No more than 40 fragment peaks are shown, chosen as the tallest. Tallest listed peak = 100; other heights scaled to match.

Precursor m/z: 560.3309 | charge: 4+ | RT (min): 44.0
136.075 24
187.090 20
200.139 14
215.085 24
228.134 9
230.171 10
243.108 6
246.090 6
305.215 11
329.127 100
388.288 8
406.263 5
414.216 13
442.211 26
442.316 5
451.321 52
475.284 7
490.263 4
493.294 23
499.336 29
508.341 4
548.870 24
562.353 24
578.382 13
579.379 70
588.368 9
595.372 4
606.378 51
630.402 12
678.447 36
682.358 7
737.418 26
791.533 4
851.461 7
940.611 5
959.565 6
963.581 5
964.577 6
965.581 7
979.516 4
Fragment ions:
m/z 451.32: y1
m/z 442.32: y2^2
m/z 499.34: y3^2
m/z 548.87: y4^2
m/z 630.40: y5^2
m/z 406.26: b1
m/z 493.29: b2
m/z 606.38: b3
m/z 737.42: b4
m/z 851.46: b5
m/z 979.52: b6
m/z 475.28: b2-H2O
m/z 588.37: b3-H2O
m/z 578.38: a3
m/z 243.11: internal NQ
m/z 246.09: internal MN
m/z 136.08: imm(Y)
m/z 305.22: intact tag
Leading candidate: [+304.2071]-TSLMNQYVNK[+304.2071]K[+304.2071] - secure
PTMs: a TMTpro tag on the N-terminus, a TMTpro tag on K10 and a TMTpro tag on K11; Molecular formula: C81[13C]21H171N19[15N]6O27S; Theoretical neutral mass: 2237.3024 Da; Explained intensity: 44%; Bonds covered: 10 of 10; From protein: Ras-related protein Rab-7a (RAB7A, P51149); Protein positions: 22-32; Neutral mass: 2237.294 Da; Stretches of unproven order: none

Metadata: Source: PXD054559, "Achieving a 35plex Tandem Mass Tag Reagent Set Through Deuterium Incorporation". The sample was obtained from Homo sapiens. Recorded for this sample: material: cells. Enzyme: trypsin. Peptides were fragmented with HCD.